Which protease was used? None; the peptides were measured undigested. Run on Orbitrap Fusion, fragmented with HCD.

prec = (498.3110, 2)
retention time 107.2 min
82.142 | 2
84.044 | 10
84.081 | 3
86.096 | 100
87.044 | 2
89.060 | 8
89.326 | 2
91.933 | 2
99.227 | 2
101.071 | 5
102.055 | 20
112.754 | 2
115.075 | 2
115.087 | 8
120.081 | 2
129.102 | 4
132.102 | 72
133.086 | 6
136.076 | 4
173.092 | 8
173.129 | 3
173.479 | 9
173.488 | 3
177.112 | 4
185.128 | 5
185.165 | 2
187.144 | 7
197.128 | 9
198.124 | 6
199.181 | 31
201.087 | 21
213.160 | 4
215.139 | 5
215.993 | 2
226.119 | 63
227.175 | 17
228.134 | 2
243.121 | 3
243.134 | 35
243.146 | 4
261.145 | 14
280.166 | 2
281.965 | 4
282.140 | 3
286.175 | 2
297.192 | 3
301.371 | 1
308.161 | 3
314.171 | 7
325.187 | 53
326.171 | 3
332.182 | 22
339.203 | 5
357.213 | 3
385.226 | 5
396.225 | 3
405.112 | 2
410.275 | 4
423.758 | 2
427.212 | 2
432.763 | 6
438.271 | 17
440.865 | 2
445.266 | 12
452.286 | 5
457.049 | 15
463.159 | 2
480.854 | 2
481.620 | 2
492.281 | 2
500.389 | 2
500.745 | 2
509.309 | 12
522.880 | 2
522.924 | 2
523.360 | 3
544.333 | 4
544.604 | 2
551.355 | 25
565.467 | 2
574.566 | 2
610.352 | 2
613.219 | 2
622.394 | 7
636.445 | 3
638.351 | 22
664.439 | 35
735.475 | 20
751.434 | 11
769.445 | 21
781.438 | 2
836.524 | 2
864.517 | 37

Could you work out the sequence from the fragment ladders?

A precursor at m/z 498.3110 with charge 2+ means a neutral mass of 994.607 Da.

y ions in order from the C-terminus, measured from water plus a proton (19.018):
y1 132.102: +113.084 = L/I
y2 261.145: +129.043 = E
y3 332.182: +71.037 = A
y4 445.266: +113.084 = L/I
y5 544.333: +99.067 = V
y7 769.445: +225.112 = perhaps P + Q (order unknown)
MH+ minus the last y ion: 226.17 = perhaps L/I + L/I

Take a proton (1.007) as the start and read the b series from the N-terminus:
b2 227.175: +226.168 = perhaps L/I + L/I
b4 452.286: +225.111 = perhaps P + Q (order unknown)
b5 551.355: +99.069 = V
b6 664.439: +113.084 = L/I
b7 735.475: +71.036 = A
b8 864.517: +129.042 = E
Between the last b ion and the whole peptide (MH+ - H2O): 113.09 = L/I

Reading, N- to C-terminus: {226.168}{225.111}VLAEL (unresolved stretches are given as masses). Read L as L or I.

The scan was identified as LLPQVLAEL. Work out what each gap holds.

LL accounts for the 226.168 gap (calc. 226.168).
PQ accounts for the 225.111 gap (calc. 225.111).
The whole peptide comes to 994.606 Da, against 994.607 measured.

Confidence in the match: 0.99
Annotation:
86.10 immonium L/I
132.10 y1
226.12 PQ internal
325.19 PQV internal
864.52 b8
664.44 b6
243.13 y2-H2O
199.18 a2
551.36 b5
638.35 PQVLAE internal
332.18 y3
769.45 y7
201.09 AE internal
735.48 b7
102.06 immonium E
227.18 b2
438.27 LPQV internal
261.15 y2
445.27 y4
509.31 PQVLA internal
751.43 y7-H2O
84.04 immonium E-H2O
173.09 AE-CO internal
314.17 y3-H2O
198.12 PQ-CO internal
339.20 LPQ internal
101.07 immonium Q
452.29 b4
185.13 LA internal
544.33 y5
213.16 VL internal
523.36 a5
636.45 a6
836.52 a8
228.13 QV internal
185.17 VL-CO internal